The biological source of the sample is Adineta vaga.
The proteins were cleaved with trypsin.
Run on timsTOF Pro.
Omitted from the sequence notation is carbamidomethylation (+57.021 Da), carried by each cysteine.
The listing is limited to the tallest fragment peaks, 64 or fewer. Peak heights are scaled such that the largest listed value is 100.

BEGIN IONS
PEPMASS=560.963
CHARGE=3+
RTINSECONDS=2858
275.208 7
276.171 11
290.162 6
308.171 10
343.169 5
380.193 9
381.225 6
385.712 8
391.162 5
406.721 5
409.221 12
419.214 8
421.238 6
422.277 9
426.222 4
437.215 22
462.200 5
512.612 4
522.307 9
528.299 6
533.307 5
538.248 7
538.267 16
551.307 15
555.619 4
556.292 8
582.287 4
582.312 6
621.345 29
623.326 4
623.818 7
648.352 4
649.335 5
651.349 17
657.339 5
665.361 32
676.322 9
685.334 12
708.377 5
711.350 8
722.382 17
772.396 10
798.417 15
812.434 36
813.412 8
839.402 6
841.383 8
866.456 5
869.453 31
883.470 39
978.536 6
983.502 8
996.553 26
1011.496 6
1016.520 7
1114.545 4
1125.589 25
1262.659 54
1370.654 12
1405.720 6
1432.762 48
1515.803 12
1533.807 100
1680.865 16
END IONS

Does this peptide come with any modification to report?
None to report.

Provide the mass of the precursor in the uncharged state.
1679.867 Da, from (m/z − 1.00728) × 3.

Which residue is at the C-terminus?
Lysine, written K.

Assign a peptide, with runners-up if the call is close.
FTGIHEIAFNEFKK
ID confidence: high, 99%

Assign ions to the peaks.
y2	275.21
internal FK	276.17
internal GIH	308.17
b6^2	343.17
internal IHE	380.19
internal FNE	391.16
y6^2	406.72
internal TGIH	409.22
y3	422.28
b8-H2O^2	426.22
internal GIHE	437.22
internal AFNE	462.20
y4-H2O	533.31
b5	556.29
y10-NH3^2	623.33
a6	657.34
y5	665.36
b6	685.33
y12-NH3^2	708.38
b7	798.42
y6	812.43
b8	869.45
y7	883.47
y8-H2O	978.54
y8	996.55
b9	1016.52
y9	1125.59
y10	1262.66
y12	1432.76
y13-H2O	1515.80
y13	1533.81